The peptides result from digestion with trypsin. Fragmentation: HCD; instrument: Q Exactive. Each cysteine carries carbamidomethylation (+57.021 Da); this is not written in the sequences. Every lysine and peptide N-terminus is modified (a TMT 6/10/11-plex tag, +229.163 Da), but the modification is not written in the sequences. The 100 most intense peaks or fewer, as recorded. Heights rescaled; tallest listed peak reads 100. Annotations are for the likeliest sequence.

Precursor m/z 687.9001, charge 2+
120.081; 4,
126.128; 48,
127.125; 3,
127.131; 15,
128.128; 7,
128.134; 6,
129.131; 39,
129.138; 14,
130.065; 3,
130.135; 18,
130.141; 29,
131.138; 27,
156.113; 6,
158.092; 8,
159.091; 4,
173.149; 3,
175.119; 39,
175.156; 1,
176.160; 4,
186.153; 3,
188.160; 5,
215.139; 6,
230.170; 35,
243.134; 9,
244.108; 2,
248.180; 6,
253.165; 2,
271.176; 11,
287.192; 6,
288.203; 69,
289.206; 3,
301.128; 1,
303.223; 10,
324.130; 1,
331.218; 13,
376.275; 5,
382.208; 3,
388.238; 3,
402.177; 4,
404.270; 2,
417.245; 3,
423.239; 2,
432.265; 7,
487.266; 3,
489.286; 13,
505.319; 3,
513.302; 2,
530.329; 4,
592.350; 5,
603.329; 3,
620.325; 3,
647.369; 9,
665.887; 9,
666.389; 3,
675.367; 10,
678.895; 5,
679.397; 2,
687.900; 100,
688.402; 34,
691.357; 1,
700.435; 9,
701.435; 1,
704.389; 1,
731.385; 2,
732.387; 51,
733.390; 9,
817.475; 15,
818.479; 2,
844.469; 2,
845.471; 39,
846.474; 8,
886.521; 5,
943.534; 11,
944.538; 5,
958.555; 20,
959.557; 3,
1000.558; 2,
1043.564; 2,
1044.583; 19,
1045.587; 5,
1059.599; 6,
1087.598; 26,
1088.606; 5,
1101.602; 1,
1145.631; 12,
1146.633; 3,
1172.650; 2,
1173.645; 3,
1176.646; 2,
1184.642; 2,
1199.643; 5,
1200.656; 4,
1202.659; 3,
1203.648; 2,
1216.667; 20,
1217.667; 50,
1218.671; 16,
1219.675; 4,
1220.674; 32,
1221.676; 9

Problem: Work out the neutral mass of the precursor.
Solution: 1373.786 Da, the result of (m/z minus 1.00728) times 2.

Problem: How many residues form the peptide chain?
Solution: Peptide length = 10 residues.

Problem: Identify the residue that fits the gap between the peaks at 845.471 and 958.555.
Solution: A gap of 113.084 fits leucine or isoleucine (L/I), residue mass 113.084.

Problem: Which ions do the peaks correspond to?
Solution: 175.119 is y1 | 288.203 is y2 | 417.245 is y3 | 530.329 is y4 | 700.435 is y6 | 886.521 is y7 | 943.534 is y8 | 1044.583 is y9 | 331.218 is b1 | 432.265 is b2 | 489.286 is b3 | 675.367 is b4 | 732.387 is b5 | 845.471 is b6 | 958.555 is b7 | 1087.598 is b8 | 158.092 is y1-NH3 | 271.176 is y2-NH3 | 513.302 is y4-NH3 | 303.223 is a1 | 404.270 is a2 | 647.369 is a4 | 704.389 is a5 | 817.475 is a6 | 1059.599 is a8 | 678.895 is prec-H2O^2 | 687.900 is prec^2 | 215.139 is internal LE-CO | 243.134 is internal LE | 244.108 is internal GW | 301.128 is internal GWG | 402.177 is internal TGWG | 159.091 is immonium W | 230.170 is whole tag | 126.128 is reporter | 127.125 is reporter | 127.131 is reporter | 128.128 is reporter | 128.134 is reporter | 129.131 is reporter | 129.138 is reporter | 130.135 is reporter | 130.141 is reporter | 131.138 is reporter | 289.206 is y2 M+1 | 679.397 is prec-H2O^2 M+1 | 688.402 is prec^2 M+1 | 701.435 is y6 M+1 | 733.390 is b5 M+1 | 818.479 is a6 M+1 | 846.474 is b6 M+1 | 944.538 is y8 M+1 | 959.557 is b7 M+1 | 1045.587 is y9 M+1 | 1088.606 is b8 M+1

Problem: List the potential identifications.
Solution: TTGWGILEIR
Conf.: 99%

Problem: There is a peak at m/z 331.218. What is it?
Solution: That peak, m/z 331.218, is b1: the first residue (T), charge 1+.

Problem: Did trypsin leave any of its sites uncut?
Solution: No, none.